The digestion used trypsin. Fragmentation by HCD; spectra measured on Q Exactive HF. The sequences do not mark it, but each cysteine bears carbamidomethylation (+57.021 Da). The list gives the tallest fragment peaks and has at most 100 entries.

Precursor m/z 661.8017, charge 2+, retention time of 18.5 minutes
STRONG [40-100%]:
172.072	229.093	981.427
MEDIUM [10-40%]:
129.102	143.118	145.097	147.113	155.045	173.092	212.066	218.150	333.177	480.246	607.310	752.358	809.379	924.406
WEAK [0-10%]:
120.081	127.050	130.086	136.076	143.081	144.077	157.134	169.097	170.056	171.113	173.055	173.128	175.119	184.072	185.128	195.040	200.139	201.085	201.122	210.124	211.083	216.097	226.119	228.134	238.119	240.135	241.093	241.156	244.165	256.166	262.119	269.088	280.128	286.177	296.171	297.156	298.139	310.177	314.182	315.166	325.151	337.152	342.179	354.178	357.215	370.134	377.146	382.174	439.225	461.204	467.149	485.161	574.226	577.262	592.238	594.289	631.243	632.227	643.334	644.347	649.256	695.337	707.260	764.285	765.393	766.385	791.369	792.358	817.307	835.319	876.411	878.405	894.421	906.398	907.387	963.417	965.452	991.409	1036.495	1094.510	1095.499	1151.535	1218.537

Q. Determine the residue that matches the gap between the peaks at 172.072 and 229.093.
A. Observed difference: 57.021. Matching residue: glycine (G). Residue mass: 57.021.

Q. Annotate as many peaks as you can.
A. 147.11 y1 +K, 218.15 y2 +A, 333.18 y3 +D, 480.25 y4 +F, 594.29 y5 +N, 695.34 y6 +T, 752.36 y7 +G, 809.38 y8 +G, 924.41 y9 +N(+0.98), 981.43 y10 +G, 1094.51 y11 +L, 1151.54 y12 +G, 172.07 b2 +NG, 229.09 b3 +G, 342.18 b4 +L, 129.10 y1-18, 130.09 y1-17, 200.14 y2-18, 201.12 y2-17, 315.17 y3-18, 577.26 y5-17, 791.37 y8-18, 792.36 y8-17, 906.40 y9-18, 907.39 y9-17, 963.42 y10-18, 155.05 b2-17, 211.08 b3-18, 212.07 b3-17, 325.15 b4-17, 382.17 b5-17, 144.08 a2, 314.18 a4, 143.12 int GL-28, 171.11 int GL, 173.06 int GN(+0.98), 216.10 int TN, 228.13 int GGL, 262.12 int NF, 377.15 int NFD, 120.08 imm(F)

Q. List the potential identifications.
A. NGGLGN(+0.98)GGTNFDAK, probability 99%

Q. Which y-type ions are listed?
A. y1, y2, y3, y4, y5, y6, y7, y8, y9, y10, y11 and y12.

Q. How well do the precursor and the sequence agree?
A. Error -0.8 ppm vs. calculated m/z 661.8022.